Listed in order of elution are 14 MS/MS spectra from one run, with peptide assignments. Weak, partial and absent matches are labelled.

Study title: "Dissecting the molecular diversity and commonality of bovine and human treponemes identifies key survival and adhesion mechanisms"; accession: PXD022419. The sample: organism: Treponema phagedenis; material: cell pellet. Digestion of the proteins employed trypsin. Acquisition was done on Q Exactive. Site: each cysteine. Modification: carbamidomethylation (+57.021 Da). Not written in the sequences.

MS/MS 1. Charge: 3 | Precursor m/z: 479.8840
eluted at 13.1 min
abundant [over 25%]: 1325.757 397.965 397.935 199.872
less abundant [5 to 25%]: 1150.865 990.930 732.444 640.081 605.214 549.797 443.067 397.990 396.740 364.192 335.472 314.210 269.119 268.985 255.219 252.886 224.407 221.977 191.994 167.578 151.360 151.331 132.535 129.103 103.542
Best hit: no reliable match

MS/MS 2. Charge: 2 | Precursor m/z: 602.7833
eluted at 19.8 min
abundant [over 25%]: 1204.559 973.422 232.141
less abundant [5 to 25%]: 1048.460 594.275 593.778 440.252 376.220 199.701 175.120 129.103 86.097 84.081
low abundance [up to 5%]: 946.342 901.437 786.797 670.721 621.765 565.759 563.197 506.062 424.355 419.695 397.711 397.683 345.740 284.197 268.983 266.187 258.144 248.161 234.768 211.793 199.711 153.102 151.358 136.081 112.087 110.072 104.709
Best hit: unassigned

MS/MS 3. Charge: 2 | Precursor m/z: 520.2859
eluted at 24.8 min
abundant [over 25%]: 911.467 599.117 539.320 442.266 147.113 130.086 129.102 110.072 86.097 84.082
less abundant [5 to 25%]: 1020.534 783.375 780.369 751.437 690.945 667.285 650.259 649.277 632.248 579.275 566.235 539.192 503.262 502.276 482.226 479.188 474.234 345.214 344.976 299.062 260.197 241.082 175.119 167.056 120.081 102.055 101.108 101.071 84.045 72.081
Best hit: NYNM[Oxidation]KIIK
Est. probability: 70%
Not ruled out: none of these 30%
Assigned peaks:
84.082: imm. K-NH3
86.097: imm. L/I
129.102: y1-H2O
147.113: y1
130.086: y1-NH3
667.285: b5
260.197: y2
780.369: b6
650.259: b5-NH3
649.277: b5-H2O
539.192: b4
503.262: internal-NM[Oxidation]KI
101.108: imm. K

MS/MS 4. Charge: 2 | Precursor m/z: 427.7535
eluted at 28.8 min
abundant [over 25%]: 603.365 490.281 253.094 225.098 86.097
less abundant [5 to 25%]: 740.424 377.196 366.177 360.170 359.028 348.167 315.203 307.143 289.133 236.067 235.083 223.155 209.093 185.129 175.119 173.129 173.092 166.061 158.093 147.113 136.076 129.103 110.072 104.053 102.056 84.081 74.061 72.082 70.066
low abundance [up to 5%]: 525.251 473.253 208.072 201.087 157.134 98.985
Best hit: no reliable match
Part of the spectrum fits: DHILAMR (2+), giving y1 175.119, b2 253.094, b3 366.177, y3 377.196, y4 490.281, y5 603.365, y6 740.424

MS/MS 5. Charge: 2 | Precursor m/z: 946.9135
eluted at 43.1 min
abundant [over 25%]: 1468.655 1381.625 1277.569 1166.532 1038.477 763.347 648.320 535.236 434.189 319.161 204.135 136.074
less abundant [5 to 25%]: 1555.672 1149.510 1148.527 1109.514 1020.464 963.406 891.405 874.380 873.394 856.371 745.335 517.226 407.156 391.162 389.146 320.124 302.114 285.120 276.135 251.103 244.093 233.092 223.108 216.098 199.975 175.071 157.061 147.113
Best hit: unassigned

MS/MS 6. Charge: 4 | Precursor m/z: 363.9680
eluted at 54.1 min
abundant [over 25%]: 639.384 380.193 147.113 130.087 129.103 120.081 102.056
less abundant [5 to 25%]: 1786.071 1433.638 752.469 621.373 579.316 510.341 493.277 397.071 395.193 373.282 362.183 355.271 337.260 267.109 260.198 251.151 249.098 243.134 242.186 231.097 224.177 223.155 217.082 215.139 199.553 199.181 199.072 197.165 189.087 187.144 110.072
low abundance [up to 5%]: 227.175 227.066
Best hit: KKAEIAYFELLK
Est. probability: 70%
Not ruled out: none of these 30%
Assigned peaks:
129.103: b2 2+
102.056: imm. E
147.113: y1
130.087: y1-NH3
120.081: imm. F
187.144: y3 2+
355.271: y3-H2O
260.198: y2
242.186: y2-H2O
373.282: y3

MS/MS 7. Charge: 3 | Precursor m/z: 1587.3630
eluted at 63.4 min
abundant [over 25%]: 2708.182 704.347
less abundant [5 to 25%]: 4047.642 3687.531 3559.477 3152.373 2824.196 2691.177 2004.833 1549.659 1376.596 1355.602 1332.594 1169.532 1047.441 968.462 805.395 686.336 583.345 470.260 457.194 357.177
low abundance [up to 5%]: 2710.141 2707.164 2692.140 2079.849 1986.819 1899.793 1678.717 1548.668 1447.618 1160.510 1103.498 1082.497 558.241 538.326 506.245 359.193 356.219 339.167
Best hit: none found
Part of the spectrum fits: IIENLQDDEEGFSDSEIDPYQDREEEITDYSNYTPTEETK (3+), giving b3 356.219, b4 470.260, y4 506.245, b5 583.345, y6 704.347, y7 805.395, y8 968.462, y9 1082.497, y10 1169.532, y11 1332.594, y12 1447.618, y13 1548.668, y22 2708.182, y26 3152.373

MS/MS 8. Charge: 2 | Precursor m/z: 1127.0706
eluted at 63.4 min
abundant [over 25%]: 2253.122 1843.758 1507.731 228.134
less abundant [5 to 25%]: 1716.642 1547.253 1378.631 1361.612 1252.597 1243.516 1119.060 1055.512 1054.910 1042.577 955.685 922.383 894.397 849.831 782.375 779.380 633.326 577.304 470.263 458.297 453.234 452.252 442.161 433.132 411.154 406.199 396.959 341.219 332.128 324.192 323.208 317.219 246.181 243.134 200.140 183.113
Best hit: unidentified

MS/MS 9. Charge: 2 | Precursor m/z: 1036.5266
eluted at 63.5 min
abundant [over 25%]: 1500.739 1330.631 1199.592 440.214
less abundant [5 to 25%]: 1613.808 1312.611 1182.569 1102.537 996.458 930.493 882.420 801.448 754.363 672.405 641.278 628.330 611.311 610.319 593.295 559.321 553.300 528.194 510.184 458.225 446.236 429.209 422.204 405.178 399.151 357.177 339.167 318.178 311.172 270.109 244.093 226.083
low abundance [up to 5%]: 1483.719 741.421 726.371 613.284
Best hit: unidentified
Part of the spectrum fits: ENITIGIMPGDEEILQNGK (2+), giving b2 244.093, y3 318.178, b3 357.177, y4 446.236, b4 458.225, y5 559.321, b6 628.330, y6 672.405, y7 801.448, y8 930.493, y10 1102.537, y11 1199.592, y12 1330.631, y14 1500.739

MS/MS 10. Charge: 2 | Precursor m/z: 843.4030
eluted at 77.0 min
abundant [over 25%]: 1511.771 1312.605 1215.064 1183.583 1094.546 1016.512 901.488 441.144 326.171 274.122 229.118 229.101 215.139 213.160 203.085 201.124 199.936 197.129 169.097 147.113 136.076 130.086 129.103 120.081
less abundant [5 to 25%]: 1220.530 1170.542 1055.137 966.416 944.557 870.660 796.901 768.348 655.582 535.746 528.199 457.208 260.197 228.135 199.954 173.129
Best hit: unassigned

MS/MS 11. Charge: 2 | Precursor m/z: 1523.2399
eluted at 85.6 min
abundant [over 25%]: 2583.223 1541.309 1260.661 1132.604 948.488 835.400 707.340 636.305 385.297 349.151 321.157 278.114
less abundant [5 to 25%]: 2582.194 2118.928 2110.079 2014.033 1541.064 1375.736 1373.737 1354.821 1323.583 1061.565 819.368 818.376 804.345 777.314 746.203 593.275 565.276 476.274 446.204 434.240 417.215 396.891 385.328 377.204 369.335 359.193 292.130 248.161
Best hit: no reliable match
Part of the spectrum fits: GGYAIPAYNFNNMEQLQAIIQACVETK (2+), giving y2 248.161, b3 278.114, b4 349.151, y3 377.204, y4 476.274, y5 636.305, y6 707.340, y7 835.400, y8 948.488, y9 1061.565, y10 1132.604, y11 1260.661, y12 1373.737

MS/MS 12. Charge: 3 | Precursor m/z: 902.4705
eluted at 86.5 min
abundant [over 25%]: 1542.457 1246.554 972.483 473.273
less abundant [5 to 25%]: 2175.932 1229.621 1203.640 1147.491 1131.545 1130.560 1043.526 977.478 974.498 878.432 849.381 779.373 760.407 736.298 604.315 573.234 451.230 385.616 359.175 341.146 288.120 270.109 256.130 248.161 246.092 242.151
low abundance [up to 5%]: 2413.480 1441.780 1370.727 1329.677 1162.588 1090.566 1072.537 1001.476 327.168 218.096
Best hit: no confident match

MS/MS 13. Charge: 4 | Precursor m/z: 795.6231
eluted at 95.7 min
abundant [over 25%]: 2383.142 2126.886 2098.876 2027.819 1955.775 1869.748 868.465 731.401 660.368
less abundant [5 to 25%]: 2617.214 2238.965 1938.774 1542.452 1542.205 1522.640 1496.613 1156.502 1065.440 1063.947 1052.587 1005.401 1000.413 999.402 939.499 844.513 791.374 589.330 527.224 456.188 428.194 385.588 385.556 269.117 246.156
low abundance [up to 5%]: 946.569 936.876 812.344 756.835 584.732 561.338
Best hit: no reliable match

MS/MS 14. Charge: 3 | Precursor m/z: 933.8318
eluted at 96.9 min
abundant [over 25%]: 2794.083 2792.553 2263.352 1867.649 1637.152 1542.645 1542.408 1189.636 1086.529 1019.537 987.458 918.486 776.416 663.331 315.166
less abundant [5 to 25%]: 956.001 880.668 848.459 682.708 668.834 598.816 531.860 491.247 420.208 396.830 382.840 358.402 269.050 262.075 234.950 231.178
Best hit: no peptide assigned